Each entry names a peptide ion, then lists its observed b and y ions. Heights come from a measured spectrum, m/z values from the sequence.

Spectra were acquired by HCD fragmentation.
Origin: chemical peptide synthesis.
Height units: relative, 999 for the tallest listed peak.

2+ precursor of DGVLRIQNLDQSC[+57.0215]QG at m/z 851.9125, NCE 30
173.056 30 b2
204.098 569 y2
272.124 250 b3
364.129 490 y3
385.208 30 b4
448.751 60 b8++
451.161 240 y4
505.293 40 b9++
541.309 370 b5
562.807 100 b10++
579.219 60 y5
626.836 100 b11++
654.393 260 b6
670.352 160 b12++
694.246 70 y6
782.452 759 b7
896.495 430 b8
921.373 50 y8
1009.579 789 b9
1124.606 999 b10
1252.664 709 b11
1318.617 80 y11
1339.696 440 b12
1499.727 260 b13

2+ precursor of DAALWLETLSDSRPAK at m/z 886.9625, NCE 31
147.113 30 y1
187.071 260 b2
258.108 999 b3
315.203 120 y3
371.193 470 b4
471.304 40 y4
552.288 20 y10++
557.272 300 b5
558.336 480 y5
608.830 50 y11++
670.356 120 b6
673.363 90 y6
701.870 180 y12++
758.412 90 y13++
760.395 350 y7
793.930 50 y14++
799.398 40 b7
873.479 220 y8
900.446 20 b8
974.527 480 y9
1103.569 729 y10
1216.653 779 y11
1402.733 539 y12
1458.722 40 b13
1515.817 50 y13

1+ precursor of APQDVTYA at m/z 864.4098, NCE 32
169.097 190 b2
253.118 71 y2
297.156 155 b3
354.166 24 y3
412.183 999 b4
511.251 500 b5
612.299 214 b6
775.362 83 b7
793.373 71 y7

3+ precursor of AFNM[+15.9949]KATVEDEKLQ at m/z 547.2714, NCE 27
147.076 210 y1
219.113 669 b2
260.160 130 y2
304.647 30 b5++
316.666 30 y5++
333.156 100 b3
340.165 70 b6++
381.187 50 y6++
388.255 170 y3
390.689 220 b7++
430.722 100 y7++
440.223 70 b8++
480.191 80 b4
481.245 10 y8++
504.745 60 b9++
517.298 240 y4
562.258 130 b10++
580.812 100 y10++
608.286 70 b5
626.779 20 b11++
632.325 500 y5
654.329 140 y11++
690.827 20 b12++
711.351 999 y12++
747.369 80 b13++
761.368 639 y6
780.371 350 b7
784.885 80 y13++
860.436 130 y7
879.439 110 b8
961.484 60 y8
1008.482 10 b9
1032.521 60 y9
1123.509 10 b10
1160.616 30 y10
1252.551 20 b11

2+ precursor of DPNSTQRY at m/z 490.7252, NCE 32
182.081 100 y1
213.087 230 b2
327.130 80 b3
338.182 170 y2
414.162 60 b4
433.212 330 y7++
466.241 320 y3
567.289 500 y4
654.321 889 y5
768.363 999 y6